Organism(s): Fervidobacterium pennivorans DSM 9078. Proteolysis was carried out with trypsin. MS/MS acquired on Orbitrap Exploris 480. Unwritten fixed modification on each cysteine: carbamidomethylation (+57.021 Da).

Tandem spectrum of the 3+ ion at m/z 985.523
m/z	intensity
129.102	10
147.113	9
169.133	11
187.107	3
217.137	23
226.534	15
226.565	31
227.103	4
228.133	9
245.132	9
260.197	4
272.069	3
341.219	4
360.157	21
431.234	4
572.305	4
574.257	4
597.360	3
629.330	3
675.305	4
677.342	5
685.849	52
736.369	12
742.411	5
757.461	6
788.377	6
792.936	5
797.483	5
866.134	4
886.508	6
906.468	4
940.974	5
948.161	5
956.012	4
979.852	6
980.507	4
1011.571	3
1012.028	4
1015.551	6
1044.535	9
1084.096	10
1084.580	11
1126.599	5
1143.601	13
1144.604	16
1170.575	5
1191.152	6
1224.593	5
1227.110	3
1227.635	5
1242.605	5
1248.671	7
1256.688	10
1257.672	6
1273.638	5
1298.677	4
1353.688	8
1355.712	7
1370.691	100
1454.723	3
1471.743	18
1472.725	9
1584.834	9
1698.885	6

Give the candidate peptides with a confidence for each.
IMDVDTLKQVINLTPEEEEGVRNALK
Confidence: 99%

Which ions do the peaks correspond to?
1370.691 y12
685.849 y12 2+
217.137 a2
360.157 b3
1471.743 y13
1144.604 y10
1143.601 b10
736.369 y13 2+
129.102 y1-H2O
1256.688 b11
1084.096 y19 2+
245.132 b2
147.113 y1
228.133 int QV
1044.535 b9
1584.834 y14
1353.688 b12-NH3
1355.712 y24 2+
1248.671 y22 2+
979.852 precursor-NH3 3+
1015.551 y9
1698.885 y15
757.461 y7
1191.152 y21 2+
788.377 b7
886.508 y8
677.342 y12-NH3 2+
792.936 b14 2+
1273.638 y11
742.411 b13 2+
956.012 y17 2+
574.257 b5
906.468 y16 2+
227.103 int PE
675.305 b6
260.197 y2
572.305 b10 2+
341.219 int QVI
1454.723 y13-NH3